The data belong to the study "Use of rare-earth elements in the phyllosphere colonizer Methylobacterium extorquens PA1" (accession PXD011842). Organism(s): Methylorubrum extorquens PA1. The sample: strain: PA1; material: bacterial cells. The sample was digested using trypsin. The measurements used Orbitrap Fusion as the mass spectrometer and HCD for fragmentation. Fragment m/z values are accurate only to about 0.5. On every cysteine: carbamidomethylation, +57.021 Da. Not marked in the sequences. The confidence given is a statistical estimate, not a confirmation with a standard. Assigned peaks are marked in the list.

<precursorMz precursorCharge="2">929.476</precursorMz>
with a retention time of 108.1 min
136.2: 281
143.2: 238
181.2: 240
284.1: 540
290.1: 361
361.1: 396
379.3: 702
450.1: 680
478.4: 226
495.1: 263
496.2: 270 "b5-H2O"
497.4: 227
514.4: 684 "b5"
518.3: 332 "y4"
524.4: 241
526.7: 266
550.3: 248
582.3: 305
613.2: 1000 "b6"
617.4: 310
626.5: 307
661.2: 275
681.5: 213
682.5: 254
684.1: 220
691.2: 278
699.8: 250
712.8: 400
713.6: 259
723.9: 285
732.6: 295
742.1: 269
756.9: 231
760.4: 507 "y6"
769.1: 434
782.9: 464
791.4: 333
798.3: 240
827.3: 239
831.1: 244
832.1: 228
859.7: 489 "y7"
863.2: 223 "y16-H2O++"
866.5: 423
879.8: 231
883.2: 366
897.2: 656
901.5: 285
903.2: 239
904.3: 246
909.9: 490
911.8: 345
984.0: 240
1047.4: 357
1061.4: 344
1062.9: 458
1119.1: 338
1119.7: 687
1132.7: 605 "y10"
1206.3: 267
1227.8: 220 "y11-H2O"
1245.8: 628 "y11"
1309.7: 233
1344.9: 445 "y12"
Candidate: DDPDAVLATTVLETIER
ID confidence: 90%
Runners-up: none close
Modifications: none; Molecular formula: C79H132N20O31; Monoisotopic mass: 1856.9367 Da; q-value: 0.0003; Protein: Uncharacterized protein (BK022_04880, A0A1S1P8M5); Residues: 75-91